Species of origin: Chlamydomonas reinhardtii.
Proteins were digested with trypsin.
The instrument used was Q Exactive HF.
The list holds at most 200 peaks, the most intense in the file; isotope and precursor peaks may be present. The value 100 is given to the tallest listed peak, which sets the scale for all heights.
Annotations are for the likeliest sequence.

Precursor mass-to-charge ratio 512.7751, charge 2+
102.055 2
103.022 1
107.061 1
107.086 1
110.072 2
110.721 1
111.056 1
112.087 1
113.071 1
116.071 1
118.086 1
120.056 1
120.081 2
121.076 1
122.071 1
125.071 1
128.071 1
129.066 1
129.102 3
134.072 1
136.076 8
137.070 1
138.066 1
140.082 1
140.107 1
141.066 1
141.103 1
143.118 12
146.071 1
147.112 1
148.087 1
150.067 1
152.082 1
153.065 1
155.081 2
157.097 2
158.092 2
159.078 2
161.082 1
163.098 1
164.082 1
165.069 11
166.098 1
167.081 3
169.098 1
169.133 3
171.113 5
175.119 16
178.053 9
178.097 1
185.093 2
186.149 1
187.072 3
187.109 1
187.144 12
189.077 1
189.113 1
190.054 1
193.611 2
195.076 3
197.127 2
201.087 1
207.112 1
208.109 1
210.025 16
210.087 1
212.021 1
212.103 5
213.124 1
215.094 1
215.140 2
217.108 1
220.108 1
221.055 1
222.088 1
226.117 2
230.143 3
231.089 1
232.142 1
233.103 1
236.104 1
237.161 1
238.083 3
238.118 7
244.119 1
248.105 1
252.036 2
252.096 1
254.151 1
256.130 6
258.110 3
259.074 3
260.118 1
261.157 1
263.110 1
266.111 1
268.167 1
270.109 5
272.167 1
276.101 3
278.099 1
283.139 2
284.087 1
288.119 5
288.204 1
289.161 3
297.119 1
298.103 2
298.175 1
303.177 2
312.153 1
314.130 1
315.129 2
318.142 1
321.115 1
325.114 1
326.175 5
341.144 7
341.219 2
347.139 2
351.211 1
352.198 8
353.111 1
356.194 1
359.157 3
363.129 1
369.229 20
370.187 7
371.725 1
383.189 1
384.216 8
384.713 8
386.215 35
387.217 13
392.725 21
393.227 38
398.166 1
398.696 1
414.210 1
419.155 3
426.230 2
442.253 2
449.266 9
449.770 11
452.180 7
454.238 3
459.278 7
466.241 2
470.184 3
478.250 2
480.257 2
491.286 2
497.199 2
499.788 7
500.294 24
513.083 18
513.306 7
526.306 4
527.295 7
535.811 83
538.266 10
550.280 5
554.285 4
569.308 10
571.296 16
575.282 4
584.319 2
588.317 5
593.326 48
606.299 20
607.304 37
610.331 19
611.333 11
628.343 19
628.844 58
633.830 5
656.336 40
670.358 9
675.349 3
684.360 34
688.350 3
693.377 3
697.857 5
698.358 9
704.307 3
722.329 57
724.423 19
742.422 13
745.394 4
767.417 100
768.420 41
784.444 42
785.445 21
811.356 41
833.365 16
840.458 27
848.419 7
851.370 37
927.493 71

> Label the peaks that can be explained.
y1+	175.119
y3+	369.229
y5+	569.308
y8+	840.458
y9+	927.493
b2+	185.093
b3+	256.130
b6+	527.295
b7+	656.336
y1-NH3+	158.092
y3-NH3+	352.198
y4-H2O+	480.257
b2-H2O+	167.081
b3-H2O+	238.118
b4-H2O+	351.211
a2+	157.097
immonium E	102.055
immonium R-NH3	112.087

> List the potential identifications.
PSALSAEPPR
Estimated confidence: 0.98

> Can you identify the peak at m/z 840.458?
That's y8+ at m/z 840.458, in other words the last 8 residues (ALSAEPPR), charge 1+.

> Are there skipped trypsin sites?
Missed sites: 0.

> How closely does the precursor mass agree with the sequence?
Referenced to the computed m/z of 512.7747, the error is +0.7 ppm.

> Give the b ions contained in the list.
b2, b3, b6 and b7.